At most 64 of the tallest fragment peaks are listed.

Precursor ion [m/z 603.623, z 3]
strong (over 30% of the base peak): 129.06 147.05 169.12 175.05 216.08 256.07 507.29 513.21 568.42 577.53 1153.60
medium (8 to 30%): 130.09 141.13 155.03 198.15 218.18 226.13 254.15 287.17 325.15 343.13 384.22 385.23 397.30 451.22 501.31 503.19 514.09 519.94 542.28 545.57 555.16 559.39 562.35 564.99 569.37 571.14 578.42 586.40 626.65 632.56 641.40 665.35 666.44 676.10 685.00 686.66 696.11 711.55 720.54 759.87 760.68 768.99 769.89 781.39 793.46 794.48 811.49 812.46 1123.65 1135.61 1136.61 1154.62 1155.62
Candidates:
* SSPASKPGSTPSRPSS[Phospho]AK (prob. 0.60)
* SSPASKPGSTPSRPS[Phospho]SAK (prob. 0.20)
* SSPASKPGST[Phospho]PSRPSSAK (prob. 0.10)
* SSPASKPGSTPS[Phospho]RPSSAK (prob. 0.05)
Source protein: Microtubule-associated protein RP/EB family member 2 (Mapre2, Q8R001)
Position in protein: 207-224
Fragment assignments (first sequence):
ion	m/z
y1	147.05
y2	218.18
y12^2	626.65
b2	175.05
b4	343.13
b10^2	451.22
b17^3	555.16
y1-H2O	129.06
y3-H3PO4	287.17
y8-H3PO4	811.49
y13-H3PO4^2	641.40
y14-H3PO4^2	685.00
y15-H3PO4^2	720.54
b3-H2O	254.15
b4-H2O	325.15
b9-H2O	781.39
y16-H3PO4^3 or y15^3	513.21
y12-H3PO4^2 or y11^2	577.53
precursor-H3PO4^3	571.14

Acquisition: This one is from Mus musculus. Recorded on Orbitrap Fusion Lumos. MS2 resolution: low (0.5 m/z tolerance).